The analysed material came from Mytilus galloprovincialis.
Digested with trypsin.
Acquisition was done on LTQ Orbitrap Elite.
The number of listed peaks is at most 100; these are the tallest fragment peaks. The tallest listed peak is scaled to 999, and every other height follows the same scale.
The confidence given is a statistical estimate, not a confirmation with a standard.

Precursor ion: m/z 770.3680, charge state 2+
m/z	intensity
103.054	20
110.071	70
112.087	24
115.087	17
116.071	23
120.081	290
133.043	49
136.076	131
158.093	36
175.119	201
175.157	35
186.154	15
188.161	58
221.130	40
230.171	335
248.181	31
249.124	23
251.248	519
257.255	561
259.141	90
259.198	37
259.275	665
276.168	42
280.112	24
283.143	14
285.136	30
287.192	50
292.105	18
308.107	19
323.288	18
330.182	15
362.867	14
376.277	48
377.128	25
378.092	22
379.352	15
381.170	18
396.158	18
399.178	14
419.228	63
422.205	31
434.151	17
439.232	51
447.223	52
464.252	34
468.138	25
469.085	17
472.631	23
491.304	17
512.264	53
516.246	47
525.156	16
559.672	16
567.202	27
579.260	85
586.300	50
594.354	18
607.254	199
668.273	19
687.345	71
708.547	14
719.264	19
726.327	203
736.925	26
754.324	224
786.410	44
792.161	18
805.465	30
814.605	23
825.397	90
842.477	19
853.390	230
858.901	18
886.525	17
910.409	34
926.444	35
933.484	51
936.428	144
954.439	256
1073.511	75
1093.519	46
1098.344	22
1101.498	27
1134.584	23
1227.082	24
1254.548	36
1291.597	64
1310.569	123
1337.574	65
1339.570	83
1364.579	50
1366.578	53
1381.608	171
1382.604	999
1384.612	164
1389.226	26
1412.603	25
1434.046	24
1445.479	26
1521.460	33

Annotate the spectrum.
  175.119 y1+
  276.168 y2+
  439.232 y3+
  586.300 y4+
  687.345 y5+
  786.410 y6+
  933.484 y7+
  1093.519 y8+
  287.192 b1+
  447.223 b2+
  607.254 b3+
  754.324 b4+
  853.390 b5+
  954.439 b6+
  1101.498 b7+
  158.093 y1-NH3+
  259.141 y2-NH3+
  422.205 y3-NH3+
  936.428 b6-H2O+
  259.198 a1+
  419.228 a2+
  579.260 a3+
  726.327 a4+
  825.397 a5+
  926.444 a6+
  1073.511 a7+
  468.138 C[Carbamidomethyl]C[Carbamidomethyl]F internal
  112.087 immonium R-NH3
  120.081 immonium F
  133.043 immonium C(cam)
  136.076 immonium Y
  230.171 cleaved tag

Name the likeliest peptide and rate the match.
[TMT6plex]-GC[Carbamidomethyl]C[Carbamidomethyl]FVTFYTR (0.99)

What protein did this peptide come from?
CUG-BP- and ETR3-like factor (MGAL_10B055590, A0A8B6HN67), residues 90 to 99.

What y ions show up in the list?
y1, y2, y3, y4, y5, y6, y7 and y8.

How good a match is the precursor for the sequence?
The calculated m/z is 770.3679, so the error is +0.1 ppm.